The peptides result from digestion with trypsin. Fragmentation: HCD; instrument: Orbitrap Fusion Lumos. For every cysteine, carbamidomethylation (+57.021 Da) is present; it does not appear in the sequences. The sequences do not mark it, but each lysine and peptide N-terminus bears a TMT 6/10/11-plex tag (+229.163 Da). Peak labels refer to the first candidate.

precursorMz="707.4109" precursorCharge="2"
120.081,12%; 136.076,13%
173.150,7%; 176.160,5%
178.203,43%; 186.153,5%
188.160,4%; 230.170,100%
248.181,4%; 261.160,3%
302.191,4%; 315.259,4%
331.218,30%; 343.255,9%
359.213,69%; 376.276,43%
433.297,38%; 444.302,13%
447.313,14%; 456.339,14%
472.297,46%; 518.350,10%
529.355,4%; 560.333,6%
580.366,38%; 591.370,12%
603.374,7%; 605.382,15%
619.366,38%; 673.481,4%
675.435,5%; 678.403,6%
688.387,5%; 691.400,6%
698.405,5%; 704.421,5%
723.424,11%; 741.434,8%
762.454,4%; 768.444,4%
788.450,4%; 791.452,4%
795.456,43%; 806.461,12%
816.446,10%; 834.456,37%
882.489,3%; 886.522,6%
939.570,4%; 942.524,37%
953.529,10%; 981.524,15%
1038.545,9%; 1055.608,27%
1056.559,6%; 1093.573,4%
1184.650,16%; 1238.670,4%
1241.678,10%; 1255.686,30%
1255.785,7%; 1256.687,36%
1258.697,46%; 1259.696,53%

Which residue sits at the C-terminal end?
K = lysine.

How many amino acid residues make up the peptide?
The peptide has 8 residues.

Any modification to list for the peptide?
No.

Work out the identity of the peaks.
* 376.276 = y1
* 433.297 = y2
* 580.366 = y3
* 795.456 = y5
* 942.524 = y6
* 1055.608 = y7
* 359.213 = b1
* 472.297 = b2
* 619.366 = b3
* 834.456 = b5
* 981.524 = b6
* 1038.545 = b7
* 691.400 = y4-NH3
* 688.387 = b4-H2O
* 816.446 = b5-H2O
* 331.218 = a1
* 444.302 = a2
* 591.370 = a3
* 806.461 = a5
* 953.529 = a6
* 698.405 = precursor-H2O++
* 261.160 = LF internal
* 120.081 = immonium F
* 230.170 = intact tag

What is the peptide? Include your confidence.
ELFSQFGK
Match probability: 99%